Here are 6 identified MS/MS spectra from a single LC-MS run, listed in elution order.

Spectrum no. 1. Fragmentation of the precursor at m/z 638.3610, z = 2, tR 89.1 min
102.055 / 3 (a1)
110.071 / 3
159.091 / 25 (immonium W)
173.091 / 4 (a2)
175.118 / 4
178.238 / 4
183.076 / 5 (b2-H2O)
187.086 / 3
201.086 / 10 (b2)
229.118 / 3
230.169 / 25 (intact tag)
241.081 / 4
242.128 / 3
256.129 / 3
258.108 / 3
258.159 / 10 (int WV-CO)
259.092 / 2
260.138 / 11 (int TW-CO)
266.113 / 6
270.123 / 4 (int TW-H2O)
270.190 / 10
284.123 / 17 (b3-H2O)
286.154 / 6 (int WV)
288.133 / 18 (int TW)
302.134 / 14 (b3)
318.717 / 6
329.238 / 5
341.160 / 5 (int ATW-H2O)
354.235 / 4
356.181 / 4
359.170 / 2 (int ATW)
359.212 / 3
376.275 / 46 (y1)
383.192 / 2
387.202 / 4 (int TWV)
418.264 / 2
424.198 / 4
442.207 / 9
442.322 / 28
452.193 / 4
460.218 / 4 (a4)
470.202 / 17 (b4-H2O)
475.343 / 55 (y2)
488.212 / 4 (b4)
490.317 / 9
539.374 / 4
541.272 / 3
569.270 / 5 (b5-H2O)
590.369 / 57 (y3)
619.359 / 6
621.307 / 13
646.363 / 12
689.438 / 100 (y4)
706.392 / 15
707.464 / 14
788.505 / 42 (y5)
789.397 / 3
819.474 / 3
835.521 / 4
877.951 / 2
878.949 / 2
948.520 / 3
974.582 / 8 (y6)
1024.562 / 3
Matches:
1. EATWVVDVK(+229.16): 0.99
Molecular formula: C56[13C]4H95N12[15N]O17
Error: +0.1 ppm

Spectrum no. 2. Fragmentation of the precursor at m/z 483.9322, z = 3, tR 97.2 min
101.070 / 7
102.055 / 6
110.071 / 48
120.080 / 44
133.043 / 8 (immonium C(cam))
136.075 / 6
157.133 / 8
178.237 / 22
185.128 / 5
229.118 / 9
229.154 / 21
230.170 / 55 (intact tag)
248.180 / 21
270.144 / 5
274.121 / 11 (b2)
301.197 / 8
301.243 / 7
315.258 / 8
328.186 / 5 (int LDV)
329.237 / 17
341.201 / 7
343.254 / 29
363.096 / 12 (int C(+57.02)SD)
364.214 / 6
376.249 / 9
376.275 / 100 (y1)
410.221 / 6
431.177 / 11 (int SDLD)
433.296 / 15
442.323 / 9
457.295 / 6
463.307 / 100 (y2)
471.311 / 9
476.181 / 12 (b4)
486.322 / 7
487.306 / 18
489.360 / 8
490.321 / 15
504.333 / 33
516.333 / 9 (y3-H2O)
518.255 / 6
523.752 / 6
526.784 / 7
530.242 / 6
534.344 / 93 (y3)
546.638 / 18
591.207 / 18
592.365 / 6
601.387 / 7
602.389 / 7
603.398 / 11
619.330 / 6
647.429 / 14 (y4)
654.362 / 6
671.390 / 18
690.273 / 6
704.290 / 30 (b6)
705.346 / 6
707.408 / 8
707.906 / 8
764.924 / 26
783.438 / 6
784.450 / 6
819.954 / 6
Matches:
1. IC(+57.02)SDLDVLASK(+229.16): 0.99
Molecular formula: C59[13C]4H109N14[15N]O21S
Error: -0.0 ppm

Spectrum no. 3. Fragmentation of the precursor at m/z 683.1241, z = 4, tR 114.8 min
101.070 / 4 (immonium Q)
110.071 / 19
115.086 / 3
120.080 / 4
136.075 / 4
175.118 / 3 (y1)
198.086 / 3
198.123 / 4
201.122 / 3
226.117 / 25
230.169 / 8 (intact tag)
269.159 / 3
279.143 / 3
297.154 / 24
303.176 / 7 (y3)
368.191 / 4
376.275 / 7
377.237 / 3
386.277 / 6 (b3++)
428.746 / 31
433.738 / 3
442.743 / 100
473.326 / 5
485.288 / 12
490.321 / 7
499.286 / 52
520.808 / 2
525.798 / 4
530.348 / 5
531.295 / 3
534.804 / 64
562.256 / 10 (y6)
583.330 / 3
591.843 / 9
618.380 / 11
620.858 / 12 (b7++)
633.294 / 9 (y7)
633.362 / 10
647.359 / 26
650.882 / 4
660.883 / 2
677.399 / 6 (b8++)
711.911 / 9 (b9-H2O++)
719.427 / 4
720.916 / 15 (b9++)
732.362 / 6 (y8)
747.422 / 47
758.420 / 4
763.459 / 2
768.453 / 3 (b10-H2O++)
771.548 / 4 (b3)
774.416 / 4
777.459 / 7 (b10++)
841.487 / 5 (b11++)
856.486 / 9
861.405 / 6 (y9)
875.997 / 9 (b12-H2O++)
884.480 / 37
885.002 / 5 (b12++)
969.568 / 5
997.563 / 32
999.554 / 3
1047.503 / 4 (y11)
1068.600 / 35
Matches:
1. (+229.16)-ALK(+229.16)PPC(+57.02)DLSLQSVEVAGSDGAR isolated at M+1: 0.99
Molecular formula: C111[13C]8H200N30[15N]2O38S

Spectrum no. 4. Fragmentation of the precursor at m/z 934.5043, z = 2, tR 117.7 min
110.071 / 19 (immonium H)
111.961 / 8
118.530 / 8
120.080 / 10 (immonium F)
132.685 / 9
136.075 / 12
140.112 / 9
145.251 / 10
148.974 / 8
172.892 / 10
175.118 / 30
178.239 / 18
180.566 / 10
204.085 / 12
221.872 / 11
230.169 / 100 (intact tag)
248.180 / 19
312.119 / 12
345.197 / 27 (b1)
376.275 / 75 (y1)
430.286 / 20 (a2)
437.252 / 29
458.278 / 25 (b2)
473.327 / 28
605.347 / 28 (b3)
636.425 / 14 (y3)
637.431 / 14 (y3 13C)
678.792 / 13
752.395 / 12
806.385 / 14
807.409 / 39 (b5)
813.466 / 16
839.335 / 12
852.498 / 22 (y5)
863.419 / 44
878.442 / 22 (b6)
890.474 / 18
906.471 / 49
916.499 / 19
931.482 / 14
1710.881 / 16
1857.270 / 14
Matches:
1. (+229.16)-DLFSDAHSEFLK(+229.16) isolated at M+1: 0.99
Molecular formula: C80[13C]8H133N17[15N]2O25

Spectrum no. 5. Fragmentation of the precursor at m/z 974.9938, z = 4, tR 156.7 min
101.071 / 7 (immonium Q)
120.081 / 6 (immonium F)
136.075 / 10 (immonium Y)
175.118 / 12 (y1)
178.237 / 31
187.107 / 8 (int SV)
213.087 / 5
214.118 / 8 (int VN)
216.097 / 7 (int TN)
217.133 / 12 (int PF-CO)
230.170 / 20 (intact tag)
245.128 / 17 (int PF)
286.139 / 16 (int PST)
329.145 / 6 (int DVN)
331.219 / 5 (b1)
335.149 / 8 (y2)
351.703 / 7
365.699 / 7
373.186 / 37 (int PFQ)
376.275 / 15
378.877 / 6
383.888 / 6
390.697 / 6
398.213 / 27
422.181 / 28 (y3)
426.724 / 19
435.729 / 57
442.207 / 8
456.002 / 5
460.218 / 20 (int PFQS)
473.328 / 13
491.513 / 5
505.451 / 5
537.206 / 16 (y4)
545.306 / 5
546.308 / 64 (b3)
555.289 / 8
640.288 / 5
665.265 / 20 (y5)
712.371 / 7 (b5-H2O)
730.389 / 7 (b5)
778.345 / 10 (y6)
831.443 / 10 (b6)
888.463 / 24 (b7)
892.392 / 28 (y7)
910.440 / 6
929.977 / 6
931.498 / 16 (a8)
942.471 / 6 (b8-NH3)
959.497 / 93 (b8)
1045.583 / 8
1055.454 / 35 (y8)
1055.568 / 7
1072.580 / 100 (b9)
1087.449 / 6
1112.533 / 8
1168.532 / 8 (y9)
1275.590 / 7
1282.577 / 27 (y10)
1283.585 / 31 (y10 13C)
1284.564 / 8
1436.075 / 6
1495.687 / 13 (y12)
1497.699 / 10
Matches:
1. (+229.16)-TTNPSTGALPFQSLSVADLGDVNVNLYNLQDSC(+57.02)R isolated at M+1: 0.98
Molecular formula: C164[13C]4H268N45[15N]O58S

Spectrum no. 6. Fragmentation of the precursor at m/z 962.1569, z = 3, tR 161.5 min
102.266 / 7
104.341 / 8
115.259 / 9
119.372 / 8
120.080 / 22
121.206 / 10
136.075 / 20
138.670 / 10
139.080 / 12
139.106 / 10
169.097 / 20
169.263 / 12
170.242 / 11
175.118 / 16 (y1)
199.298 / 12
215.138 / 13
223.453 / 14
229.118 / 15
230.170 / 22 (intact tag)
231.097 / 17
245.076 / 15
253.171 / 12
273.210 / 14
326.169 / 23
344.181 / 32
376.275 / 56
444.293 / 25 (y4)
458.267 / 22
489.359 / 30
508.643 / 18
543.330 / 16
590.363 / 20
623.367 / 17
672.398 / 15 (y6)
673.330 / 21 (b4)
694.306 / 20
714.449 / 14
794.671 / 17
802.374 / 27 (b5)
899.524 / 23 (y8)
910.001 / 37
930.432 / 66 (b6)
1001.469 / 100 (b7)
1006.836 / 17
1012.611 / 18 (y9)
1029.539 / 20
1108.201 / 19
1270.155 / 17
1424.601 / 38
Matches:
1. (+229.16)-EEANEQAPPM(+15.99)SEAELINLIDGVLR isolated at M+1: 0.85
Molecular formula: C120[13C]4H204N31[15N]O44S

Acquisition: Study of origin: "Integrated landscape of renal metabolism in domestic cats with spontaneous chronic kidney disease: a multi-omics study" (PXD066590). Taxon: Felis catus. The sample: material: kidney cortex. Cleavage enzyme: trypsin. Analysis was carried out on Orbitrap Fusion Lumos.